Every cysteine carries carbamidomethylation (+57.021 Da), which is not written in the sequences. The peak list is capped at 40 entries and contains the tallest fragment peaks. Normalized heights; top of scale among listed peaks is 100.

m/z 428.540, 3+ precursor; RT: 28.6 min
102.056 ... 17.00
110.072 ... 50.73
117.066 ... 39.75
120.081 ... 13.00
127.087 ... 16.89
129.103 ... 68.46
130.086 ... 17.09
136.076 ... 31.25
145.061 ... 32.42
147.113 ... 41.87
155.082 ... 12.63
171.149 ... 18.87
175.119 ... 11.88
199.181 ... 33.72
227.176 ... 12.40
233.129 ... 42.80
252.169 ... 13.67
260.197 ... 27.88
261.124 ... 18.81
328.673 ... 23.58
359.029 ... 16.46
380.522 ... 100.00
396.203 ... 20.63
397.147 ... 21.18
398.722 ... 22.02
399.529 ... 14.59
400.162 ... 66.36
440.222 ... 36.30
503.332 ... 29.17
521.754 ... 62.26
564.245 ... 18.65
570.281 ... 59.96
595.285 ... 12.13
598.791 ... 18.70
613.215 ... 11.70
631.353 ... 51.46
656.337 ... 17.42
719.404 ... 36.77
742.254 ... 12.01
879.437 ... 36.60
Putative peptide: SGPYCSESIRK
Est. probability: 0.99
Close rivals: -
Protein match: Lysosomal Pro-X carboxypeptidase (Prcp, Q7TMR0)
Fragment ions:
- E immonium, 102.06
- a2, 117.07
- y1-H2O, 129.10
- y1-NH3, 130.09
- Y immonium, 136.08
- b2, 145.06
- y1, 147.11
- y4++, 252.17
- y9+++, 380.52
- y10+++, 399.53
- y7++, 440.22
- y4, 503.33
- y8++, 521.75
- y9++, 570.28
- y10++, 598.79
- y6, 719.40
- y7, 879.44

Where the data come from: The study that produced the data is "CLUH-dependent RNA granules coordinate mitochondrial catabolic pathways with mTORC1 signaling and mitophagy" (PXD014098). Derived from Mus musculus. Experimental condition: material: primary hepatocytes; genotype: liver-specific Cluh knockout. Proteolytic enzyme: trypsin. The mass spectrometer used was Q Exactive, with HCD as the fragmentation method.